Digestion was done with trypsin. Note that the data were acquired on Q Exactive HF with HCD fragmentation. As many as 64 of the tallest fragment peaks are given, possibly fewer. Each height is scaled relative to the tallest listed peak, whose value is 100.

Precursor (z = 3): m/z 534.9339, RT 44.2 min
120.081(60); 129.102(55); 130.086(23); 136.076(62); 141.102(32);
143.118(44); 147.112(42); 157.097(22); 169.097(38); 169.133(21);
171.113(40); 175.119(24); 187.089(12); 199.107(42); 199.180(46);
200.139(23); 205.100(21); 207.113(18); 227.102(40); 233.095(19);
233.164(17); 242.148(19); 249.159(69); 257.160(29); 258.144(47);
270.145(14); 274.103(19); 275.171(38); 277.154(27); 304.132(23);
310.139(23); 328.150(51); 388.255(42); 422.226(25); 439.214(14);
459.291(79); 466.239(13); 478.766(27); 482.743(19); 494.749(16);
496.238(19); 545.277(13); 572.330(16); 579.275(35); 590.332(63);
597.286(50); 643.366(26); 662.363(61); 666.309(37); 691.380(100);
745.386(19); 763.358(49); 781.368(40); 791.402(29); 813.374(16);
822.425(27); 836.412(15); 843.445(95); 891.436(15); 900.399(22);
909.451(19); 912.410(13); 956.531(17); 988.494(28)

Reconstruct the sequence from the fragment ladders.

A precursor at m/z 534.9339 with charge 3+ means a neutral mass of 1601.780 Da.

y series, C-terminal end first, starting from the mass of water plus a proton (19.018):
y1 147.112: +128.094 = K
y2 275.171: +128.059 = Q
y3 388.255: +113.084 = L/I
y4 459.291: +71.036 = A
y5 590.332: +131.041 = M
y6 691.380: +101.048 = T
y7 822.425: +131.045 = M
y8 909.451: +87.026 = S
How far from the last y ion to MH+? 693.34 = a gap (residues unknown)

b series, reading in from the N-terminus, initial value a proton (1.007):
b2 169.097: +168.090 = perhaps A + P (order unknown)
b3 270.145: +101.048 = T
b5 496.238: +226.093 = perhaps E + P (order unknown)
b6 597.286: +101.048 = T
b8 781.368: +184.082 = perhaps P + S (order unknown)
b9 912.410: +131.042 = M

Joining the ladders at b 597.286 and y 909.451: 97.06 = P

These steps get as far as (168.090 Da)T(226.093 Da)TPSMTMALQK, leaving the gaps open. L is written for L/I.

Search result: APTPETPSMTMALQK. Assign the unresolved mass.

168.090 = AP (calculated 168.090)
226.093 = PE (calculated 226.095)
Whole peptide: calculated 1601.779 Da, measured 1601.780.

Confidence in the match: 0.98
Fragment ions: {"y6": 691.380, "y4": 459.291, "y5": 590.332, "y1-H2O": 129.102, "internal TPE": 328.150, "b6": 597.286, "b8-H2O": 763.358, "y2-NH3": 258.144, "internal PT": 199.107, "y1": 147.112, "y3": 388.255, "internal PT-CO": 171.113, "internal PE": 227.102, "b8": 781.368, "b2": 169.097, "y2": 275.171, "b6-H2O": 579.275, "a2": 141.102, "y2-H2O": 257.160, "y9-H2O": 988.494, "y7": 822.425, "y1-NH3": 130.086, "internal TPE-H2O": 310.139, "internal TMA": 304.132, "internal MT-CO": 205.100, "internal MT": 233.095, "y8": 909.451, "b5": 496.238, "a3": 242.148, "y9-H2O 2+": 494.749, "y8-H2O": 891.436, "b3": 270.145, "y10-H2O 2+": 545.277, "b9": 912.410}